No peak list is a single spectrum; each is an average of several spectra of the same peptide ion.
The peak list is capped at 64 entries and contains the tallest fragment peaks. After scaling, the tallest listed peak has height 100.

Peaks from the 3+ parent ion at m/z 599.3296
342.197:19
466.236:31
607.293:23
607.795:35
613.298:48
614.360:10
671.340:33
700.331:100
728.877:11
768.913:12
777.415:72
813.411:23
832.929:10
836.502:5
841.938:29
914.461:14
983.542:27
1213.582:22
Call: LEVLKPW(+15.99)TLSFSFGR 99%
Mods: oxidation on W7
Formula: C86H130N20O22
Theoretical neutral mass: 1794.9669 Da
Residues whose order the peaks leave open: P6-W7, S12-R15
Identified fragments: 342.197 is b3 | 466.236 is y4 | 607.293 is y10++ | 613.298 is y5 | 671.340 is y11++ | 700.331 is y6 | 777.415 is y13++ | 813.411 is y7 | 832.929 is y14-H2O++ | 841.938 is y14++ | 914.461 is y8 | 983.542 is b8 | 1213.582 is y10

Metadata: Sample: Zea mays. Peptide fragmentation: CID.